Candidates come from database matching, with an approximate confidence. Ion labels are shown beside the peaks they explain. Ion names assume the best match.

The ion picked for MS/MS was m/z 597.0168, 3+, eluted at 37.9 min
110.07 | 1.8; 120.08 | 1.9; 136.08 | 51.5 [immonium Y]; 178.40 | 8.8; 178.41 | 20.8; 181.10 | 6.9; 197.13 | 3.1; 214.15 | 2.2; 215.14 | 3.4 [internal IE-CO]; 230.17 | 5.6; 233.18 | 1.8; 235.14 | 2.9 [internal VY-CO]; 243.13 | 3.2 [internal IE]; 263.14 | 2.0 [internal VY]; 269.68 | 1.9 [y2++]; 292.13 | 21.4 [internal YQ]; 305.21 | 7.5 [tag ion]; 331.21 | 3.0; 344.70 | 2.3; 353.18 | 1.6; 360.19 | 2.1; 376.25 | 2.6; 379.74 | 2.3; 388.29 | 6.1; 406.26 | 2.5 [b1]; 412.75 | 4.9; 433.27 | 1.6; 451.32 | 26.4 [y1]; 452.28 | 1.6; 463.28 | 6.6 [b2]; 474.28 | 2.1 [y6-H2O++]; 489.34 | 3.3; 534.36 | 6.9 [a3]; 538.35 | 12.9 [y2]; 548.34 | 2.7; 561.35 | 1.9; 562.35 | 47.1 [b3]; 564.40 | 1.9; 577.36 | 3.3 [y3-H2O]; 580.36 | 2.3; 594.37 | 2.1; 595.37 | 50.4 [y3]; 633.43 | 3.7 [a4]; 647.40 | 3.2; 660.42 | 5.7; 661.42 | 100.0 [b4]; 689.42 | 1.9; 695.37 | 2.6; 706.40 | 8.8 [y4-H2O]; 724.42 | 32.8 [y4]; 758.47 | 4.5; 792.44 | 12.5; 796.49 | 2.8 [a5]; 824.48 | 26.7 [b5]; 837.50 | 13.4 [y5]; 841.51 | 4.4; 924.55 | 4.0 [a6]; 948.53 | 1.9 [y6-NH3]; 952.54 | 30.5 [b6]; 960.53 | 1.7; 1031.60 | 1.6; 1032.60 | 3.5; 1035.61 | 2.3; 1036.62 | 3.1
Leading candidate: (+304.21)-TGVVYQIEGSK(+304.21) - 0.99
Mass error: +0.4 ppm; Matched intensity: 77%; Bond coverage: 10 of 10; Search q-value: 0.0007

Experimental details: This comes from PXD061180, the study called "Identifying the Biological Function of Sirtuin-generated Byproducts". In terms of species, the sample is from Homo sapiens. Sample conditions: strain: HCT116; material: cell lysate; extract: soluble fraction after 48-58 °C heat gradient; multiplexed treatments: water control, O-acetyl-ADP-ribose, ADP-ribose, nicotinamide, NAD, AMP (1 mM each). Proteins were cut into peptides with trypsin. The spectra come from Orbitrap Fusion Lumos, and fragmentation was by HCD.